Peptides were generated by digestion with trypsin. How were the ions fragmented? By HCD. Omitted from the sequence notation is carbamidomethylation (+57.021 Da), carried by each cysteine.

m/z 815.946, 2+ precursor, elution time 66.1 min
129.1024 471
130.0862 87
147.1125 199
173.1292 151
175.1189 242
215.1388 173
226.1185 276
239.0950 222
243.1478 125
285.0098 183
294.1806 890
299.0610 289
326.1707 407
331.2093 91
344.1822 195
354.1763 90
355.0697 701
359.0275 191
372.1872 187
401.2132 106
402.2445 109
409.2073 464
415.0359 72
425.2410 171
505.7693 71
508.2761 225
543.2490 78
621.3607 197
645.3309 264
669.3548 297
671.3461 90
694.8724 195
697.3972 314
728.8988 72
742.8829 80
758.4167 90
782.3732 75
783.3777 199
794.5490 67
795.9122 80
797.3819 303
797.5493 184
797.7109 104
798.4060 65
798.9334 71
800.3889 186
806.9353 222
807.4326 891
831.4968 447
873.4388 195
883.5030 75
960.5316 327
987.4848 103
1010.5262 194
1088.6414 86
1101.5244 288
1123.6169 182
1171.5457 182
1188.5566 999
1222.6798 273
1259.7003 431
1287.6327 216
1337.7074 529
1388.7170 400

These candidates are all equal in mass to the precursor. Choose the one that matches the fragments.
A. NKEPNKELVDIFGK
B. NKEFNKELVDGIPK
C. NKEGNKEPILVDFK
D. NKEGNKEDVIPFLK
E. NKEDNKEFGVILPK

Candidate C: NKEGNKEPILVDFK.

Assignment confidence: 0.99
Assignments: [(807.43, "precursor-17(2+)"), (294.18, "y2"), (1337.71, "b12"), (129.10, "y1-18"), (409.21, "y3"), (831.50, "y7"), (1259.70, "y11"), (960.53, "y8"), (669.35, "b12(2+)"), (226.12, "b2-17"), (1222.68, "b11"), (508.28, "y4"), (806.94, "precursor-18(2+)"), (147.11, "y1"), (621.36, "y5"), (694.87, "y12(2+)"), (1010.53, "b9"), (372.19, "b3"), (800.39, "b7"), (1123.62, "b10"), (243.15, "b2"), (354.18, "b3-18"), (671.35, "b6"), (130.09, "y1-17"), (1088.64, "y9"), (742.88, "b13(2+)"), (543.25, "b5"), (782.37, "b7-18"), (505.77, "b9(2+)")]